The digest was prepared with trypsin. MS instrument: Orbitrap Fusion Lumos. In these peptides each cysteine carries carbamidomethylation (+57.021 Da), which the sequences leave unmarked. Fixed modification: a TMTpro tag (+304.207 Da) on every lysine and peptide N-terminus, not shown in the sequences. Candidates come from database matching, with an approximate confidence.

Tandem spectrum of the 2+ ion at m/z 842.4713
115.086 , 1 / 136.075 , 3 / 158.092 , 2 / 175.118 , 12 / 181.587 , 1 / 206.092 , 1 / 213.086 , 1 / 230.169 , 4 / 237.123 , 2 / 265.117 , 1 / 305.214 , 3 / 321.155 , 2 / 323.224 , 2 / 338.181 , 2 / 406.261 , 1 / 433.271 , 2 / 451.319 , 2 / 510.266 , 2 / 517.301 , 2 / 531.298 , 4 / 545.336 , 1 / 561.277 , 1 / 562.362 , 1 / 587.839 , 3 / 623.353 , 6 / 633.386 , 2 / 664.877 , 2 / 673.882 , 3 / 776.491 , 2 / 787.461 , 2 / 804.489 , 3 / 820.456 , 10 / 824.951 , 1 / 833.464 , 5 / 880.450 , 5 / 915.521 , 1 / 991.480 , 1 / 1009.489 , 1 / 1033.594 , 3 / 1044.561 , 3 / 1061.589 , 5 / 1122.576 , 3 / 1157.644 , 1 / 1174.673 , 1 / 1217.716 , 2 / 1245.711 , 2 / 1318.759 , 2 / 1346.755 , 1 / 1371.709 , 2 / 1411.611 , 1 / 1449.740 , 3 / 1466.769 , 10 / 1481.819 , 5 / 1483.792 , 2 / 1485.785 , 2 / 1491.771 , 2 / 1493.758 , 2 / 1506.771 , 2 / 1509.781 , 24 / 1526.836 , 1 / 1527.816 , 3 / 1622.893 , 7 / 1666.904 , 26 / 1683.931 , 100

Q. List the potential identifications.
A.
1. TRLEQEIATYR - near certain

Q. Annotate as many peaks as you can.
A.
* 136.075 = imm(Y)
* 158.092 = y1-NH3
* 175.118 = y1
* 305.214 = whole tag
* 321.155 = y2-NH3
* 338.181 = y2
* 406.261 = b1
* 510.266 = y4
* 531.298 = b6²⁺
* 545.336 = b2-NH3
* 562.362 = b2
* 587.839 = b7²⁺
* 623.353 = y5
* 664.877 = b9-H2O²⁺
* 673.882 = b9²⁺
* 776.491 = a4
* 787.461 = b4-NH3
* 804.489 = b4
* 833.464 = precursor-H2O²⁺
* 880.450 = y7
* 915.521 = b5-NH3
* 991.480 = y8-H2O
* 1009.489 = y8
* 1033.594 = a6
* 1044.561 = b6-NH3
* 1061.589 = b6
* 1122.576 = y9
* 1157.644 = b7-NH3
* 1174.673 = b7
* 1217.716 = a8
* 1245.711 = b8
* 1318.759 = a9
* 1346.755 = b9
* 1683.931 = precursor

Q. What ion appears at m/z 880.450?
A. m/z 880.450 is due to y7, that is, the last 7 residues (QEIATYR), charge 1+.

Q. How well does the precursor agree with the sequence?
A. The computed m/z is 842.4711; the error is therefore +0.3 ppm.

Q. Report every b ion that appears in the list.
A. b1, b2, b4, b6, b7, b8 and b9.